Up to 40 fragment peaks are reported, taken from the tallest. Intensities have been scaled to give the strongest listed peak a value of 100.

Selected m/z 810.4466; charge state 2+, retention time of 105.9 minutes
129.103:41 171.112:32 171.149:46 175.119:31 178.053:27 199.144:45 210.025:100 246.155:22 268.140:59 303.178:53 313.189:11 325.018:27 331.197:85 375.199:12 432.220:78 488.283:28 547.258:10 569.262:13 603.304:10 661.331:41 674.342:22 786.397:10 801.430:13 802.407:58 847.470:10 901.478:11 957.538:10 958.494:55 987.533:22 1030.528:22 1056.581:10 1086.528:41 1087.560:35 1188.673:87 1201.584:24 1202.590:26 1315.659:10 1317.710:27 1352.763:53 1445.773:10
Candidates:
  [-17.0265]-QRPQAVALILDEQR (prob. 99%)
PTMs: cyclisation to pyroglutamate on the N-terminus
Chemical formula: C70H118N22O22
Calculated mass: 1618.8791 Da
Mass error: -0.3 ppm
Share of listed intensity explained: 32%
Bond coverage: 6 of 13
Protein: Pyoverdine synthetase D (pvdD, Q9I182)
Stretches of unproven order: Q1-R2, P3-V6, A7-L8, I9-D11
Ions assigned:
129.103 41 ?
171.112 32 ?
171.149 46 ?
175.119 31 y1
178.053 27 ?
199.144 45 ?
210.025 100 ?
246.155 22 ?
268.140 59 b2
303.178 53 y2
313.189 11 ?
325.018 27 ?
331.197 85 ?
375.199 12 ?
432.220 78 y3
488.283 28 ?
547.258 10 ?
569.262 13 ?
603.304 10 ?
661.331 41 ?
674.342 22 ?
786.397 10 ?
801.430 13 ?
802.407 58 ?
847.470 10 b8
901.478 11 ?
957.538 10 y8
958.494 55 ?
987.533 22 ?
1030.528 22 ?
1056.581 10 ?
1086.528 41 ?
1087.560 35 ?
1188.673 87 b11
1201.584 24 ?
1202.590 26 ?
1315.659 10 ?
1317.710 27 b12
1352.763 53 y12
1445.773 10 b13
Likely interfering peptide: VVINKENTTIIDGAGVQADIEAR, charge 3, m/z 809.43; its peaks: 199.144 [b2], 246.155 [y2], 375.199 [y3], 488.283 [y4], 674.342 [y6], 802.407 [y7], 901.478 [y8], 958.494 [y9], 1201.584 [y12]

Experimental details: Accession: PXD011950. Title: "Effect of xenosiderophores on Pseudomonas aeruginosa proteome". Species: Pseudomonas aeruginosa PAO1. Conditions of this sample: strain: PAO1; material: cell lysate; medium: iron-starvation medium. For digestion, trypsin was used. Mass spectrometer: Q Exactive.